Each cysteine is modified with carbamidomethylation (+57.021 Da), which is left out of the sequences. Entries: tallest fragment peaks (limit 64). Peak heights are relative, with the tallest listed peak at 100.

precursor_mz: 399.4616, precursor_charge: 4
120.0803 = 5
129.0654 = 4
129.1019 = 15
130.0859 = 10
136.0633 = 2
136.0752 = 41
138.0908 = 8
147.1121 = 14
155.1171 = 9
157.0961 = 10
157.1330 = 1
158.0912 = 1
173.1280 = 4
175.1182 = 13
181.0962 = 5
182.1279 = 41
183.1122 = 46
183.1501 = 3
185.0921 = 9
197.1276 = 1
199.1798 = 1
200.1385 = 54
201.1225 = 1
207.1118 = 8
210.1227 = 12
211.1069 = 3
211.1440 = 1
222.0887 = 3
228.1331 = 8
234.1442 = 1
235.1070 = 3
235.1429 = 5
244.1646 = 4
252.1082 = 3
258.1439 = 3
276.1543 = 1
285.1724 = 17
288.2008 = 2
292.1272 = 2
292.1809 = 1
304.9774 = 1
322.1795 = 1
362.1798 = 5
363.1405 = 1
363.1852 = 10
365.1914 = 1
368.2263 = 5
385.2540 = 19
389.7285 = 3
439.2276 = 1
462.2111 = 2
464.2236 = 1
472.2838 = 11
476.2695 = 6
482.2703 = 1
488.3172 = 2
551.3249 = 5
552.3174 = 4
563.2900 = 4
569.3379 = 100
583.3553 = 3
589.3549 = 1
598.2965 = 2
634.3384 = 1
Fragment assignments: 147.1121 y1 +K, 276.1543 y2 +E, 363.1852 y3 +S, 476.2695 y4 +I, 589.3549 y5 +L, 129.1019 y1-H2O, 130.0859 y1-NH3, 258.1439 y2-H2O, 362.1798 b6-H2O^2+, 235.1429 a2, 136.0752 imm Y
Interpretation: VYQNHVQHLISEK (confidence 90%)
PTMs: none | Monoisotopic mass: 1593.8263 Da | Matched intensity: 19% | Species: Mus musculus | Measured neutral mass: 1593.817 Da

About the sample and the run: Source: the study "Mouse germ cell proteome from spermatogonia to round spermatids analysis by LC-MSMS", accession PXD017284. Biological source: Mus musculus. Sample conditions: material: male germ cells; fraction: fraction 3. Enzyme: trypsin. Precursors were fragmented using HCD; instrument: Q Exactive HF.